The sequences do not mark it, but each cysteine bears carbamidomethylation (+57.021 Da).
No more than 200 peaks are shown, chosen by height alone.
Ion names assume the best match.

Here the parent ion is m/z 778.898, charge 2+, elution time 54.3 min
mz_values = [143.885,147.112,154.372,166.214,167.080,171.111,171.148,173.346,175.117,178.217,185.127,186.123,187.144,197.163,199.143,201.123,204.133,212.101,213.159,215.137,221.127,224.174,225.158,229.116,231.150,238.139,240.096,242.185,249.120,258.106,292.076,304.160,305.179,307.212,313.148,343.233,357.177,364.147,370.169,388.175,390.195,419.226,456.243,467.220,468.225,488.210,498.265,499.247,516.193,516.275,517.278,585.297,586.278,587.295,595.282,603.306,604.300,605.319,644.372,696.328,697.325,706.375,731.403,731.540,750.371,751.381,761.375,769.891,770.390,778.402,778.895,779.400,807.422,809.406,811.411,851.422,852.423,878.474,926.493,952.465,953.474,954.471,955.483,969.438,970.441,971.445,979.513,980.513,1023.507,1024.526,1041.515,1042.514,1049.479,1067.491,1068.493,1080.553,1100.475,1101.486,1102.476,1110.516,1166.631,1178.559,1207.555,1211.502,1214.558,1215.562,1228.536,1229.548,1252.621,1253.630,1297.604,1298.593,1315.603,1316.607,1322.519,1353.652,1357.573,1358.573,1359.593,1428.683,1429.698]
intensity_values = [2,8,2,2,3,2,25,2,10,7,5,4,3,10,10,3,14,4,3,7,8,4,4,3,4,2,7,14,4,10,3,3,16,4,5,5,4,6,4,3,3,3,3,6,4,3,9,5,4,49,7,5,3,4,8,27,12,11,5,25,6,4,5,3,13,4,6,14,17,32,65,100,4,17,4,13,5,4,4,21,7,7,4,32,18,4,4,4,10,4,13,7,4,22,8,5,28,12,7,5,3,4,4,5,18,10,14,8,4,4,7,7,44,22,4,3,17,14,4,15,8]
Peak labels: 147.112 is y1 +K; 204.133 is y2 +G; 305.179 is y3 +T; 419.226 is y4 +N; 516.275 is y5 +P; 603.306 is y6 +S; 750.371 is y7 +F; 851.422 is y8 +T; 952.465 is y9 +T; 1067.491 is y10 +D; 1214.558 is y11 +F; 1315.603 is y12 +T; 1428.683 is y13 +L; 242.185 is b2 +KL; 343.233 is b3 +T; 605.319 is b5 +FD; 706.375 is b6 +T; 807.422 is b7 +T; 1041.515 is b9 +FS; 1252.621 is b11 +PN; 1353.652 is b12 +T; 186.123 is y2-H2O; 498.265 is y5-H2O; 499.247 is y5-NH3; 585.297 is y6-H2O; 586.278 is y6-NH3; 1049.479 is y10-H2O; 1297.604 is y12-H2O; 1298.593 is y12-NH3; 224.174 is b2-H2O; 225.158 is b2-NH3; 1023.507 is b9-H2O; 769.891 is precursor-H2O(2+); 770.390 is precursor-NH3(2+); 778.895 is precursor(2+); 187.144 is int. LT-CO; 212.101 is int. PN; 215.137 is int. LT; 221.127 is int. TF-CO; 249.120 is int. TF; 313.148 is int. PNT; 364.147 is int. TFD; 370.169 is int. PNTG; 517.278 is y5 isotope; 751.381 is y7 isotope; 779.400 is precursor(2+) isotope; 852.423 is y8 isotope; 953.474 is y9 isotope; 954.471 is y9 2nd isotope; 955.483 is y9 3rd isotope; 1042.514 is b9 isotope; 1068.493 is y10 isotope; 1215.562 is y11 isotope; 1253.630 is b11 isotope; 1316.607 is y12 isotope; 1429.698 is y13 isotope
Best match: KLTFDTTFSPNTGK
Confidence: 99%
Modified residues: none | Calculated monoisotopic mass: 1555.7882 Da | Explained intensity: 59% | Bonds covered: 13 of 13 | Protein's organism: Homo sapiens | Observed mass: 1555.781 Da | Residues whose order the peaks leave open: none

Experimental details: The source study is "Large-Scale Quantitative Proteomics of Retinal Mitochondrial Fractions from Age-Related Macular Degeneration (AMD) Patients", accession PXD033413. Organism(s): Homo sapiens. Experimental condition: material: retinal pigment epithelium, organelle-enriched fraction; clinical group: early AMD (Minnesota Grading System stage 2). The proteins had been digested by trypsin. Measured on Orbitrap Fusion Lumos.